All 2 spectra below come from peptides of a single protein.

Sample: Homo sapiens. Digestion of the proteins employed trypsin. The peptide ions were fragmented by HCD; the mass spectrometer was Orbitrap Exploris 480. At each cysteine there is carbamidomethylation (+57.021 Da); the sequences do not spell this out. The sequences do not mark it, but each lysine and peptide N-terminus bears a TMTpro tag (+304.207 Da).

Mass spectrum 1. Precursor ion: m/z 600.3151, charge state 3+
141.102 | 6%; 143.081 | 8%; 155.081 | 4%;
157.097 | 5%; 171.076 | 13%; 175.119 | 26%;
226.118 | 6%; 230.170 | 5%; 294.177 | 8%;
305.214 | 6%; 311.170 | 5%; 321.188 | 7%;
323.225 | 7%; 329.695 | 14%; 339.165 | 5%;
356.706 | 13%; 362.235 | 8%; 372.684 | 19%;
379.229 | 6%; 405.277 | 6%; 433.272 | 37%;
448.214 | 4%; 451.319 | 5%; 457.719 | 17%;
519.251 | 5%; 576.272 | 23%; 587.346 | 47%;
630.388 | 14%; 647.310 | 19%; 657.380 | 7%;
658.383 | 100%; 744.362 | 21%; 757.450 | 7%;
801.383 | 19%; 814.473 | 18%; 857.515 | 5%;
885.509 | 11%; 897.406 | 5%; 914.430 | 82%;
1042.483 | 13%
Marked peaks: {"b5": 658.383, "y10": 914.430, "b4": 587.346, "b2": 433.272, "y1": 175.119, "y6": 576.272, "y8": 744.362, "y7": 647.310, "y9": 801.383, "y8 2+": 372.684, "b7": 814.473, "y10 2+": 457.719, "a5": 630.388, "int P(ox)G": 171.076, "y12": 1042.483, "b8": 885.509, "int P(ox)G-CO": 143.081, "b1": 362.235, "b6": 757.450, "whole tag": 305.214, "int APG": 226.118, "a2": 405.277, "y5": 519.251, "a8": 857.515, "int AP(ox)GP": 339.165, "int VG": 157.097, "y10-NH3": 897.406, "y4": 448.214, "int PG": 155.081}
Ranking:
#1 GAPGAVGAP(ox)GPAGATGDR | 90%

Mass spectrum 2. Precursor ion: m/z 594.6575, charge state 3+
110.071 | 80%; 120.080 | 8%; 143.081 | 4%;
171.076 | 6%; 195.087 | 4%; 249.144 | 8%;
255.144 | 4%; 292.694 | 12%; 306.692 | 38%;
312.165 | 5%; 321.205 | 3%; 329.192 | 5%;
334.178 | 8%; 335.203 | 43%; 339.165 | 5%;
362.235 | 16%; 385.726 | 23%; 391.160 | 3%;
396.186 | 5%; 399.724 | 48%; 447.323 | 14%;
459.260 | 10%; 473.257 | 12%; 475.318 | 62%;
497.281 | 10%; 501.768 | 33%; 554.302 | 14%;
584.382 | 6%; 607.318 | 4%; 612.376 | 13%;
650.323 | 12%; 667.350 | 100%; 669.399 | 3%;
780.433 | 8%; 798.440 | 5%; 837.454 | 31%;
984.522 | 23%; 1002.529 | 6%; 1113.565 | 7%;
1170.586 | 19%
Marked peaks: {"y7": 667.350, "imm H": 110.071, "b2": 475.318, "b5 2+": 399.724, "b4 2+": 335.203, "b3 2+": 306.692, "b7 2+": 501.768, "y9": 837.454, "y10": 984.522, "y12": 1170.586, "b1": 362.235, "a2": 447.323, "y6": 554.302, "b3": 612.376, "y7-NH3": 650.323, "b6 2+": 473.257, "y5": 497.281, "y5 2+": 249.144, "y7 2+": 334.178, "imm F": 120.080, "y8": 780.433, "y11": 1113.565, "a3": 584.382, "int P(ox)G": 171.076, "b7": 1002.529, "int P(ox)GPAG": 396.186, "b5": 798.440, "int P(ox)GPA": 339.165, "y3-NH3": 312.165, "y3": 329.192, "int HG": 195.087, "y2-NH3": 255.144, "int P(ox)G-CO": 143.081, "int GEFG": 391.160, "b4": 669.399}
Ranking:
#1 GLHGEFGLP(ox)GPAGPR | 90%

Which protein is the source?
Collagen alpha-2(I) chain (COL1A2, P08123).

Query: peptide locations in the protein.
GLHGEFGLPGPAGPR (574-588), GAPGAVGAPGPAGATGDR (676-693).

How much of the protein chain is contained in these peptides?
The sequence coverage is 33 of 1366 residues, equal to 2%.